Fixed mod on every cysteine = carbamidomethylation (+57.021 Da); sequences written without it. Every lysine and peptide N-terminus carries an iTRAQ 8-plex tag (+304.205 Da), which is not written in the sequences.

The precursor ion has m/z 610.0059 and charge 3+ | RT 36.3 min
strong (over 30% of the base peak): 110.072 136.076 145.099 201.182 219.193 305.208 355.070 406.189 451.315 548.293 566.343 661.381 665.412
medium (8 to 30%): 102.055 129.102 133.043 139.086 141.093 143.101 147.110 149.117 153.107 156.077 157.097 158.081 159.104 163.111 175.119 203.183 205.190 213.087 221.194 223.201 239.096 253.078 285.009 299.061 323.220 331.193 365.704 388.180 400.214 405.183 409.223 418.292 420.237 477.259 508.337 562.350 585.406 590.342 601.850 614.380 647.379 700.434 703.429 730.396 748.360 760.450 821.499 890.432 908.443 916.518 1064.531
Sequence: GDALCSVGVVDK (confidence 98%)
Molecular formula: C64[13C]14H134N20[15N]2O25S
Matched intensity: 30%
Peak identities: y1 (451.315), b3 (548.293), y2 (566.343), y3 (665.412), b4 (661.381), b6-H2O (890.432), b8 (1064.531), y5 (821.499), immonium C(cam) (133.043), b2 (477.259), b6 (908.443)

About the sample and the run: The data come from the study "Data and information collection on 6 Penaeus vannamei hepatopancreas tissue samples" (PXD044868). Derived from Penaeus vannamei. Proteolytic enzyme: trypsin. Data acquired on Q Exactive HF.